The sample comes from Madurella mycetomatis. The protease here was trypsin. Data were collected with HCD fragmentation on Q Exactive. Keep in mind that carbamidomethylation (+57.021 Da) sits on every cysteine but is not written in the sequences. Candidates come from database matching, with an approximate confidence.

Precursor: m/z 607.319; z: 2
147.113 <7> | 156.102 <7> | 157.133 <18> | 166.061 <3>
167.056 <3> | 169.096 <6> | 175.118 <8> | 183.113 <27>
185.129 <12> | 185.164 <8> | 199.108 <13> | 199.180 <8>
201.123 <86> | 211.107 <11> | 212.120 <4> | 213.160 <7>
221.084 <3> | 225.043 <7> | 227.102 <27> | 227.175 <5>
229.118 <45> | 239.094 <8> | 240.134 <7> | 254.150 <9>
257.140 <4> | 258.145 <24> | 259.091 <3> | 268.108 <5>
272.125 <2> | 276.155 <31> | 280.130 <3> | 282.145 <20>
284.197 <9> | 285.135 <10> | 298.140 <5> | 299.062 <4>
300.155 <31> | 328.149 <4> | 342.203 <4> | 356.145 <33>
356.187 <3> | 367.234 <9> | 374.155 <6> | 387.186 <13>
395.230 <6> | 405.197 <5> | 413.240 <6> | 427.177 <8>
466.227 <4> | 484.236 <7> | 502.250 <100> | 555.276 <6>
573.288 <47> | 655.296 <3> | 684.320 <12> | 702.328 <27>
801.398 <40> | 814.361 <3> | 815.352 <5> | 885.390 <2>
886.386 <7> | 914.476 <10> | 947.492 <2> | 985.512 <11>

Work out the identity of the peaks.
147.113 y1
276.155 y2
405.197 y3
502.250 y4
573.288 y5
702.328 y6
801.398 y7
914.476 y8
985.512 y9
229.118 b2
300.155 b3
413.240 b4
258.145 y2-H2O
387.186 y3-H2O
484.236 y4-H2O
555.276 y5-H2O
684.320 y6-H2O
211.107 b2-H2O
282.145 b3-H2O
395.230 b4-H2O
201.123 a2
157.133 int. AI-CO
169.096 int. AP
185.129 int. AI
185.164 int. IV-CO
199.108 int. PE-CO
213.160 int. IV
227.102 int. PE
259.091 int. EE
280.130 int. EAP-H2O
284.197 int. VAI
298.140 int. EAP
342.203 int. IVE
356.145 int. PEE

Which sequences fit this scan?
EVAIVEAPEEK [99%]

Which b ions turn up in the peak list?
b2, b3 and b4.

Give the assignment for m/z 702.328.
m/z 702.328 corresponds to y6, i.e. the last 6 residues (EAPEEK), charge 1+.

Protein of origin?
Heat shock protein 60 (MMYC01_201385, A0A175WCI9), residues 549 to 559.